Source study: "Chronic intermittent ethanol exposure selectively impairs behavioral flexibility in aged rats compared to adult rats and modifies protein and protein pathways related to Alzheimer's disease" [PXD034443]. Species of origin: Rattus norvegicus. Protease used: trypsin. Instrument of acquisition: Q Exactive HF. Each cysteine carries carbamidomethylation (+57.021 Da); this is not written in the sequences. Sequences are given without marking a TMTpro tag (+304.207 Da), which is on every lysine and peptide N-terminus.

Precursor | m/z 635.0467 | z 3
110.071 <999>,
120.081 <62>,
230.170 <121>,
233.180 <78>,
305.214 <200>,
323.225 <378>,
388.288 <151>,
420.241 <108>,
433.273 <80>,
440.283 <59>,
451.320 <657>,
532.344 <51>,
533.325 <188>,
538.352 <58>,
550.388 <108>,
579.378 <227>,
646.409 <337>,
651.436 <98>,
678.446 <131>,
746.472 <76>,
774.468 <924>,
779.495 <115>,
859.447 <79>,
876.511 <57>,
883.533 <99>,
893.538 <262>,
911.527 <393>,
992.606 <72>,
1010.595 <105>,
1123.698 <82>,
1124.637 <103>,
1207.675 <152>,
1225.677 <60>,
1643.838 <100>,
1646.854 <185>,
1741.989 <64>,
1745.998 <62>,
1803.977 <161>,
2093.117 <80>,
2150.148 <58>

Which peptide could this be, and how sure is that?
DLLQHVNTVQK (99%)

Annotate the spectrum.
110.07 imm. H; 305.21 intact tag; 420.24 b1; 451.32 y1; 533.33 b2; 579.38 y2; 646.41 b3; 678.45 y3; 746.47 a4; 774.47 b4; 779.50 y4; 876.51 y5-17; 883.53 a5; 893.54 y5; 911.53 b5; 992.61 y6; 1010.60 b6; 1124.64 b7; 1207.68 b8-18; 1225.68 b8